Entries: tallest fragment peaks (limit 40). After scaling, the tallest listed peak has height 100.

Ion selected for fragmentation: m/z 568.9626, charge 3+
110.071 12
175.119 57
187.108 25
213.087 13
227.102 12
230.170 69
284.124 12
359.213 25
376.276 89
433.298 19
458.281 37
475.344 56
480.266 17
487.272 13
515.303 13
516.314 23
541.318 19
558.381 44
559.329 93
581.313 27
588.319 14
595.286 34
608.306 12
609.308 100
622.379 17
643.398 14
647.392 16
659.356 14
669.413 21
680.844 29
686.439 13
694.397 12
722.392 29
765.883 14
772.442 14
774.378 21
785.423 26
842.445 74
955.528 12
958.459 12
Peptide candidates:
- (+229.16)-DAATAAPPQDLLDR + a sodium ion in place of a proton (+21.982 Da) (site open) [40%]
Precursor neutral mass: 1703.866 Da
Peak identities: 175.119 [y(1)], 516.314 [y(4)], 680.844 [y(13)²⁺], 487.272 [b(3)], 588.319 [b(4)], 659.356 [b(5)], 958.459 [y(8)-NH3], 230.170 [tag ion]

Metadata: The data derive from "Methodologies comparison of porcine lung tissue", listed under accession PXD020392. Sampled organism(s): Sus scrofa domesticus. The protein sample was treated with trypsin for digestion. Fragmentation: HCD; instrument: Orbitrap Fusion Lumos.